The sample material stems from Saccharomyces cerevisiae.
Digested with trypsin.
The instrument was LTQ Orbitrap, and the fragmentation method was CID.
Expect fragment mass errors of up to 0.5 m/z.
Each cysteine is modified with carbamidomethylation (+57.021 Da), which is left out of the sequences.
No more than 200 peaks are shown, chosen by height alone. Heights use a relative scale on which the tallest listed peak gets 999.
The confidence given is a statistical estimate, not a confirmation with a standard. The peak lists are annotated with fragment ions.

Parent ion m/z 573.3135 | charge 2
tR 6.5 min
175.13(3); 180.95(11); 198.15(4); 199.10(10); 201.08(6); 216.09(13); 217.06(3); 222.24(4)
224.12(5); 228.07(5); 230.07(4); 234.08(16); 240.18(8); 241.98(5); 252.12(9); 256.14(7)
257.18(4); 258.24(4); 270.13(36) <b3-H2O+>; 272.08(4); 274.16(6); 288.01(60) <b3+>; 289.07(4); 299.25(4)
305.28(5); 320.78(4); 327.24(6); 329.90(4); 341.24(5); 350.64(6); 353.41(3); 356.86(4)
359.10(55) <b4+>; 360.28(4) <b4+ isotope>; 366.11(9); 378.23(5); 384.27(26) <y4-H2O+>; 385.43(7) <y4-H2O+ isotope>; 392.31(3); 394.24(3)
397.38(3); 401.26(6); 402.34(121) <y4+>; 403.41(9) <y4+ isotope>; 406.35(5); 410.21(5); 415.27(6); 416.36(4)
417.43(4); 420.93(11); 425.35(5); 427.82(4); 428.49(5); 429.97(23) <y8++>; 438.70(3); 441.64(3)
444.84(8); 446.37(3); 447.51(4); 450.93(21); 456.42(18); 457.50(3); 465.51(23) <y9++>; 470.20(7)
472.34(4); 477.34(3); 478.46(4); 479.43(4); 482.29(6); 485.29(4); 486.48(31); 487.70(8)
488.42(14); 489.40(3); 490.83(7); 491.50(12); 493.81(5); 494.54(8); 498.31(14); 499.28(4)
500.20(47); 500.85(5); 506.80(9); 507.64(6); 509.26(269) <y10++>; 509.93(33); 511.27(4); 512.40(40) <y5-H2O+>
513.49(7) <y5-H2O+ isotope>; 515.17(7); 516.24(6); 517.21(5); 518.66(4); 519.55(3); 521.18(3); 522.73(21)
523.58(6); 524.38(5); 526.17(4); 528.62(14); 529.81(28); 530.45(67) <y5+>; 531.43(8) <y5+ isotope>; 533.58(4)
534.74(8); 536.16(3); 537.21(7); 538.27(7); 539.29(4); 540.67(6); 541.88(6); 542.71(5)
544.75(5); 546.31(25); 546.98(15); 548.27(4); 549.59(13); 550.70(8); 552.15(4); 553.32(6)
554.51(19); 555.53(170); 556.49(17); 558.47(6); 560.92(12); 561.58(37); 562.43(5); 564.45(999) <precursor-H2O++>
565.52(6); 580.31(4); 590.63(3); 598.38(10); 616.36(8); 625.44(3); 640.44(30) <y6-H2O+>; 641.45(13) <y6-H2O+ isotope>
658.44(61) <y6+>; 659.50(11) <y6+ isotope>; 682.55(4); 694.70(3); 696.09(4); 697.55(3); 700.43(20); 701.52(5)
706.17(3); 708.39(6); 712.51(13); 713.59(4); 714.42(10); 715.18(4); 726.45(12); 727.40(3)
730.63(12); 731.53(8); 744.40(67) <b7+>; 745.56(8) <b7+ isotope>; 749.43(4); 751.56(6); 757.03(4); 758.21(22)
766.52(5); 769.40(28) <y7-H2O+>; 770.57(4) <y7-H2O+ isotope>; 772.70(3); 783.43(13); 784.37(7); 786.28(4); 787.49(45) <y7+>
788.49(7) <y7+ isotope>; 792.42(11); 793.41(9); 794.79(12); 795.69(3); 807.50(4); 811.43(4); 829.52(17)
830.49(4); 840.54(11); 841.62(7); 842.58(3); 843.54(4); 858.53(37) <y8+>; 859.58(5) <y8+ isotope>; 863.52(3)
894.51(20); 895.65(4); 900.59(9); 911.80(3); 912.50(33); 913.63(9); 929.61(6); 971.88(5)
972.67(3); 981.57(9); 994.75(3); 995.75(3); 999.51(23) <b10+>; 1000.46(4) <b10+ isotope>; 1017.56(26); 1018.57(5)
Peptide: (ac)-SSAAEKKPASK, probability 99%
Mods: acetylation on the N-terminus
Chemical formula: C48H84N14O18
Share of listed intensity explained: 58%
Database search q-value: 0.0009
Source protein: Histone H2B.2 (HTB2, P02294)
Location: 2-12
Measured neutral mass: 1144.612 Da